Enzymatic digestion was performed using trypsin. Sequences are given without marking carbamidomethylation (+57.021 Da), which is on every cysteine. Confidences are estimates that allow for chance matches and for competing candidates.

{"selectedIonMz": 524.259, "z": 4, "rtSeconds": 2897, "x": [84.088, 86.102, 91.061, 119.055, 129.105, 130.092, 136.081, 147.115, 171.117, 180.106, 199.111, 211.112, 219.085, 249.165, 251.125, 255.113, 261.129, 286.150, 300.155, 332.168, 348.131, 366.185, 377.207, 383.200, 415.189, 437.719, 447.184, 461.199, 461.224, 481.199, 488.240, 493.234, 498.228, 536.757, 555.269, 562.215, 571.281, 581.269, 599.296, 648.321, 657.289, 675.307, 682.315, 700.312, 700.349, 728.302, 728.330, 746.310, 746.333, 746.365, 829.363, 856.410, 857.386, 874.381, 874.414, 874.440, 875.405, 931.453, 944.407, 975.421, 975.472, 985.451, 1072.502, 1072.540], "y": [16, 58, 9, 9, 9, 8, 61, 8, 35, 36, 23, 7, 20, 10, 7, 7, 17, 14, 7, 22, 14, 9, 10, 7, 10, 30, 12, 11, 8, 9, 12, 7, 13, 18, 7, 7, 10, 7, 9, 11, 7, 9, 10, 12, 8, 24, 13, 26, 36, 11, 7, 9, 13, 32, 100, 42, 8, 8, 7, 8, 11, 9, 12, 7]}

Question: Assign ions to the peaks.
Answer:
mz,ion
147.115,y1 +K
377.207,y3 +TE
648.321,y5 +RD
874.414,y7 +PE
437.719,y7 2+
975.472,y8 +T
488.240,y8 2+
1072.540,y9 +P
536.757,y9 2+
261.129,b2 +LM[Oxidation]
332.168,b3 +A
461.199,b4 +E
675.307,b6 +VD
746.333,b7 +A
129.105,y1-H2O
180.106,y3-H2O 2+
856.410,y7-H2O
857.386,y7-NH3
657.289,b6-H2O
728.330,b7-H2O
300.155,internal AEV
383.200,internal PER
415.189,internal AEVD
498.228,internal PERD
875.405,y7 isotope

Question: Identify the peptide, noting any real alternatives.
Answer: LM[Oxidation]AEVDAYIPTPERDTEK (confident)

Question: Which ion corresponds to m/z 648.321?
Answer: The peak at m/z 648.321 is y5: the last 5 residues (RDTEK), charge 1+.

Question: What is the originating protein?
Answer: Elongation factor Tu (tuf, P56003, Helicobacter pylori), residues 197 to 214.

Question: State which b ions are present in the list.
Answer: b2, b3, b4, b6 and b7.